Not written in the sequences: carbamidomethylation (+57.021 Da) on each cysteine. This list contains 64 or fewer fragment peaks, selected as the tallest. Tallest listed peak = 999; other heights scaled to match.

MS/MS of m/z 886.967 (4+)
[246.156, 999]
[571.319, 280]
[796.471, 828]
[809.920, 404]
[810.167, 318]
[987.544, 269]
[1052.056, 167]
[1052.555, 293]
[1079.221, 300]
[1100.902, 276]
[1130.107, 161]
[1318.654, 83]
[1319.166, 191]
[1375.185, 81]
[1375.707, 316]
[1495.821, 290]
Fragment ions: 246.156 y2, 571.319 y5, 796.471 y7, 987.544 y17 2+, 1052.056 y18 2+, 1052.555 b9, 1079.221 y28 3+, 1130.107 y20 2+, 1318.654 b23 2+, 1319.166 b23 2+ 13C, 1375.185 b24 2+
Shortlist: {"LPVPKEVCEAYGVEGLEFGREYIIPKPLDAR": "high, 90%"}
Molecular formula: C162H254N40O47S
Calculated monoisotopic mass: 3543.8436 Da
Explained intensity: 69%
Protein's organism: Pseudomonas putida
Precursor neutral mass: 3543.839 Da
Order not shown by the fragments: L1-V3, P4-E9, A10-Y11, G12-V13, G15-I23, P25-K26, P27-D29, A30-R31

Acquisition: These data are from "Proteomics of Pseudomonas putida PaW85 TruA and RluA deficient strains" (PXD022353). Species: Pseudomonas putida KT2440. The digest was prepared with trypsin. Instrument | LTQ Orbitrap XL.